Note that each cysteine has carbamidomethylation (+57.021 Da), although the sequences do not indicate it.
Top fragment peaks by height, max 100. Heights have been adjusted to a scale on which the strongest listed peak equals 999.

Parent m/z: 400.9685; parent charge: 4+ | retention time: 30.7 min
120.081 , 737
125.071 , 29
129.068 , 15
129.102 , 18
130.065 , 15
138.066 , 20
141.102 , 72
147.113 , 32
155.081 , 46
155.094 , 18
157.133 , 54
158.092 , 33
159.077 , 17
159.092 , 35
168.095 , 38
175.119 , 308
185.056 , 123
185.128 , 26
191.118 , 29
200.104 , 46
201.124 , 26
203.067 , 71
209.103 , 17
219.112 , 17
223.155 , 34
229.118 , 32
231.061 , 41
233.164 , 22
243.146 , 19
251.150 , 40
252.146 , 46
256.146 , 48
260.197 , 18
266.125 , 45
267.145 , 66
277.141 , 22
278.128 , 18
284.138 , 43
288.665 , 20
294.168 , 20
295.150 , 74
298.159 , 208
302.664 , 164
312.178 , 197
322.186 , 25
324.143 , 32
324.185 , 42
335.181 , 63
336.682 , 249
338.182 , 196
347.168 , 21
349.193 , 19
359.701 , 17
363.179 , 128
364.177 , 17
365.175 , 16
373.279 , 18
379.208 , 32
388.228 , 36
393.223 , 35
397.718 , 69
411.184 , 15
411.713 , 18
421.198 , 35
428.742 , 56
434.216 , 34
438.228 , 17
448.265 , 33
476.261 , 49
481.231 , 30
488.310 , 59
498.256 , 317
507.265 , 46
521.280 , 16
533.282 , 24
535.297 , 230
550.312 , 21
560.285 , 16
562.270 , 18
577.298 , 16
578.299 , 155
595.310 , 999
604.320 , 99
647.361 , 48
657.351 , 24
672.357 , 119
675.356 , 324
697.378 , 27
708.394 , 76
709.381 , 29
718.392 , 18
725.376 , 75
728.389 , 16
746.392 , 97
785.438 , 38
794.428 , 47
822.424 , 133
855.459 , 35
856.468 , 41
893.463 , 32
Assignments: 595.310 y4; 120.081 F immonium; 675.356 b8; 498.256 y3; 175.119 y1; 298.159 y4²⁺; 312.178 y2; 338.182 b8²⁺; 302.664 b7²⁺; 363.179 internal PGAH; 604.320 b7; 746.392 b9; 708.394 y5; 295.150 y2-NH3; 141.102 a2; 476.261 internal PGAHI; 647.361 a8; 256.146 internal PW-CO; 155.081 internal PG; 200.104 internal GAA; 266.125 internal GAH; 284.138 internal PW; 251.150 internal HI; 421.198 internal PWH; 159.092 W immonium; 855.459 y6; 223.155 internal HI-CO; 434.216 b5; 158.092 y1-NH3; 893.463 b10; 324.143 internal WH; 379.208 internal GAHI; 481.231 y3-NH3; 191.118 internal AF-CO; 322.186 internal AHI; 657.351 b8-H2O; 533.282 internal PGAHIG; 294.168 y2-H2O; 438.228 b10-H2O²⁺; 209.103 internal AH; 219.112 internal AF; 577.298 y4-H2O; 728.389 b9-H2O
Likeliest peptide: APGAHIGAAFLPWHR [almost certain, 99%]
Formula: C76H109N23O16
Monoisotopic mass: 1599.8423 Da
Precursor mass error: +1.6 ppm
Explained intensity: 65%
Bonds covered: 9 of 14
Protein match: Tyrosinase copper-binding domain-containing protein (M513_03173, A0A085N949)
Probable second peptide in the scan: DDIALHFNVR (3+, m/z 400.54): 231.061 b2; 388.228 y3; 535.297 y4; 672.357 y5; 785.438 y6

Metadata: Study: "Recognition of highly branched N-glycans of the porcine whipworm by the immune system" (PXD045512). Sample source (organism): Trichuris suis. SDS-PAGE band excised, reduced, alkylated, in-gel trypsin digestion; nano-LC on Acclaim PepMap C18 (25 cm) with acetonitrile/formic acid gradient; Q Exactive HF Orbitrap, positive mode, top-10 HCD data-dependent acquisition. The digest was prepared with trypsin.